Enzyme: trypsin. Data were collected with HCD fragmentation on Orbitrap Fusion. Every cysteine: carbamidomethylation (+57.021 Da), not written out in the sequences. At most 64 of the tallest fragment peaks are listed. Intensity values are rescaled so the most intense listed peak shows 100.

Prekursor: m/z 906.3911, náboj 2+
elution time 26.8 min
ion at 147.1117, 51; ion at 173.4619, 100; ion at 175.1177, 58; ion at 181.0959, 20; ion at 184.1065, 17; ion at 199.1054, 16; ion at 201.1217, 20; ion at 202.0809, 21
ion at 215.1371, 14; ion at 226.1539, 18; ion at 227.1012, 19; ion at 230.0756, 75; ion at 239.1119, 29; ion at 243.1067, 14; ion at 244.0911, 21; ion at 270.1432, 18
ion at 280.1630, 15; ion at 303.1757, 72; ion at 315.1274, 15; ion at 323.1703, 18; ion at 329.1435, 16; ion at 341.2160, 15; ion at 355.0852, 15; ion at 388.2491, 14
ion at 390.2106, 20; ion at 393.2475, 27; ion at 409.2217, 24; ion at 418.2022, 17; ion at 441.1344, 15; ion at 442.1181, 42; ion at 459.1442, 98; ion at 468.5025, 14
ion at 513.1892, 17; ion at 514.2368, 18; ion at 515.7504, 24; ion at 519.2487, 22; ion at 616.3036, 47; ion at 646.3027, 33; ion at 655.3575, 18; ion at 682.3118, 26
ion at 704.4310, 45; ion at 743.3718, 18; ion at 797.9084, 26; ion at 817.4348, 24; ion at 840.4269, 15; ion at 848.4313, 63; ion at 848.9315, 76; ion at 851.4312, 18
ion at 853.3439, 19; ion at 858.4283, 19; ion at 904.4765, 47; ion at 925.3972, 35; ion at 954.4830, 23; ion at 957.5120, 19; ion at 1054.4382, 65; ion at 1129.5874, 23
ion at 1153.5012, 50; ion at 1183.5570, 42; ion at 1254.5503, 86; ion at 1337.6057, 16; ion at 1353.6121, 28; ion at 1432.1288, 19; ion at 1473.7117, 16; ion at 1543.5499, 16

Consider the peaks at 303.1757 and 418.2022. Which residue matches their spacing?
Spacing 115.0265 -> aspartate (D), residue mass 115.0269.

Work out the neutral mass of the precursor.
1810.768 Da, found by subtracting 1.00728 from the m/z and multiplying the difference by 2.

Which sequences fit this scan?
NDNDVTVENEYTDGAR (0.99)

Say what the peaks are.
175.1177 (y1) | 303.1757 (y3) | 418.2022 (y4) | 519.2487 (y5) | 682.3118 (y6) | 925.3972 (y8) | 1054.4382 (y9) | 1153.5012 (y10) | 1254.5503 (y11) | 1353.6121 (y12) | 230.0756 (b2) | 459.1442 (b4) | 441.1344 (b4-H2O) | 442.1181 (b4-NH3) | 202.0809 (a2) | 244.0911 (internal-DGA) | 329.1435 (internal-NDV)

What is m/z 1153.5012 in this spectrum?
The signal at m/z 1153.5012 corresponds to y10, namely the last 10 residues (VENEYTDGAR), charge 1+.

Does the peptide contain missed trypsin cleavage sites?
It has none.

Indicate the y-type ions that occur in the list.
y1, y3, y4, y5, y6, y8, y9, y10, y11 and y12.